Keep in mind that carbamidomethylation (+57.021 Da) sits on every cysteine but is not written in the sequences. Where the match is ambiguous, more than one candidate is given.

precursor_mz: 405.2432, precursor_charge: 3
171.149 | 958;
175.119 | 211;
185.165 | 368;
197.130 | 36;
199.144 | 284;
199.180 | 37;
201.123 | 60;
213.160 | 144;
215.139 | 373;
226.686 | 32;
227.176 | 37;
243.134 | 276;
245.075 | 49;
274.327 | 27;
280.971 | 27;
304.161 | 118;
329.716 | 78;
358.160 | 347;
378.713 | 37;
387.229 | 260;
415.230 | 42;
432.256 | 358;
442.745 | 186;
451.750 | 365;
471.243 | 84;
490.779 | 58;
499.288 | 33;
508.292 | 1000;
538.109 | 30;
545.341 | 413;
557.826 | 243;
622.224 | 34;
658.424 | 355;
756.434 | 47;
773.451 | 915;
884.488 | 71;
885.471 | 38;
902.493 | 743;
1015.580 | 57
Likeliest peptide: VVLEDLLKER
Confidence: firm, 99%
Molecular formula: C54H96N14O17
Matched intensity: 96%
Cleavages seen: 9 of 9
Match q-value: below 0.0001
Stretches of unproven order: none
Labelled peaks: 171.15 a2, 175.12 y1, 185.17 int VL-CO, 199.14 b2, 199.18 int LL-CO, 213.16 int VL, 215.14 int LE-CO, 227.18 int LL, 243.13 int LE, 245.08 int ED, 304.16 y2, 329.72 y5++, 358.16 int LED, 378.71 y6-NH3++, 387.23 y6++, 415.23 y3-NH3, 432.26 y3, 442.75 y7-H2O++, 451.75 y7++, 471.24 int LEDL, 499.29 y8-H2O++, 508.29 y8++, 545.34 y4, 557.83 y9++, 658.42 y5, 773.45 y6, 884.49 y7-H2O, 885.47 y7-NH3, 902.49 y7, 1015.58 y8

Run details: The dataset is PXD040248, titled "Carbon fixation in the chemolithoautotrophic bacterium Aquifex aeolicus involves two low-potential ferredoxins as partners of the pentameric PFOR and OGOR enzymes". The sample under study is from Aquifex aeolicus. Conditions of this sample: strain: VF5; material: cells; medium: SME mineral medium with H2/CO2 and thiosulfate; time: late exponential phase; extract: soluble fraction. The digest was prepared with trypsin. Instrument: Q Exactive; fragmentation: HCD.